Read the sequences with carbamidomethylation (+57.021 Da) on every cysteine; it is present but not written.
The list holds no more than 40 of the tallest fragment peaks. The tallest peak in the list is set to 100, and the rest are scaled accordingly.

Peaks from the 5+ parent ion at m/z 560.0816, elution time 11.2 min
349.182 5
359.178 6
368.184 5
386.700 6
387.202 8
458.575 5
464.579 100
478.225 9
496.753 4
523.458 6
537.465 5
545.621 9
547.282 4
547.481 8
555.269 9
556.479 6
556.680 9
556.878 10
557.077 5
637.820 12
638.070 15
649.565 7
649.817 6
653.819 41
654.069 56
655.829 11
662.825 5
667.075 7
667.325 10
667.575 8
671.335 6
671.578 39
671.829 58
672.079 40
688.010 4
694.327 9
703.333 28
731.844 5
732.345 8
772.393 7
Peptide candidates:
  LASM(ox)KKQDEDKDKRDKEEKESSR: 90%
PTMs: oxidation on M4
Formula: C112H194N36O45S
Calculated monoisotopic mass: 2795.3719 Da
Mass error: -0.1 ppm
Explained intensity: 38%
Bonds covered: 7 of 22
From protein: Serine/arginine repetitive matrix protein 1 (SRRM1, Q8IYB3)
Protein positions: 141-163
Stretches of unproven order: A2-D10, K11-D12, K13-D15, K16-E17, E18-K19, S21-R23
Peak labels:
- 349.182: y3
- 359.178: y6-H2O(2+)
- 368.184: y6(2+)
- 464.579: y11(3+)
- 478.225: y4
- 496.753: y8(2+)
- 537.465: y22(5+)
- 545.621: y13(3+)
- 547.282: precursor-CH4SO(5+)
- 547.481: precursor-CH4SO(5+)+i
- 556.479: precursor-H2O(5+)
- 556.680: precursor-NH3(5+)
- 556.878: precursor-NH3(5+)+i
- 557.077: precursor-NH3(5+)+2i
- 688.010: b17(3+)
- 694.327: b12-H2O(2+)
- 703.333: b12(2+)

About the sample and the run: Species of origin: Homo sapiens. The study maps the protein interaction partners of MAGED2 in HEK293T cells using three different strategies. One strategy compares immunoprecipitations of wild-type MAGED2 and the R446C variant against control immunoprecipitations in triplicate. Conditions of this sample: strain: HEK293T; material: cells. The protease used was trypsin. Fragmented using HCD.